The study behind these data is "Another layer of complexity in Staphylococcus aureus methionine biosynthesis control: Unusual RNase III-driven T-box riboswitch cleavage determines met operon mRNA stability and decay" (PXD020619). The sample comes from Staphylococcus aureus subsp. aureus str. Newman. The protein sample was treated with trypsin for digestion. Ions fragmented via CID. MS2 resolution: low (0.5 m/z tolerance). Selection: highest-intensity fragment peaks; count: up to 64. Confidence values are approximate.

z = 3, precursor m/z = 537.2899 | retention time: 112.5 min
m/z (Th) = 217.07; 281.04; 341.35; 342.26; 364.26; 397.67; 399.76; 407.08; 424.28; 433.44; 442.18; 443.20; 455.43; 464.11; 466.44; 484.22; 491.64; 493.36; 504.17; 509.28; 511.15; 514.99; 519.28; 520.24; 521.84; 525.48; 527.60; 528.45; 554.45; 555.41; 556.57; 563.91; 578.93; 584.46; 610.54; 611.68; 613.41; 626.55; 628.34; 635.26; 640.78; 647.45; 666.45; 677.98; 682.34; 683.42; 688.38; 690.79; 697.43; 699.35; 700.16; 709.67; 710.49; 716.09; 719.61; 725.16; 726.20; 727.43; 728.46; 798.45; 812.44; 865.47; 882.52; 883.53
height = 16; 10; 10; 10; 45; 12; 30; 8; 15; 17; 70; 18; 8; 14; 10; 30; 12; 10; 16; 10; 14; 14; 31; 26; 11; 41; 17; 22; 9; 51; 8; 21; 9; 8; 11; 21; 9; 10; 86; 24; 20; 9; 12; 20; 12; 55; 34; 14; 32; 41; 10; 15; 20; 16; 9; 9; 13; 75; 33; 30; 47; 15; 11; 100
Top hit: TDLINAVAEQADLTK(+8)
Confidence in the match: secure
Also possible: none
Formula: C62[13C]6H116N16[15N]2O26
Calculated mass: 1608.8450 Da
Share of listed intensity explained: 57%
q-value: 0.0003
Protein: DNA-binding protein HU (hup, Q99U17)
Residues: 4-18
Fragment matches: y8 = 883.53, b6 = 628.34, b7 = 727.43, y8++ = 442.18, y6 = 683.42, y5 = 555.41, y7 = 812.44, b7++ = 364.26, y13++ = 697.43, b10-H2O++ = 519.28, b8++ = 399.76, y4 = 484.22, b8 = 798.45, b10++ = 528.45, b11++ = 563.91, y12++ = 640.78, b13++ = 677.98, y10++ = 527.60, b2 = 217.07, y6++ = 342.26, y11++ = 584.46, b9-H2O++ = 455.43, y5 isotope = 556.57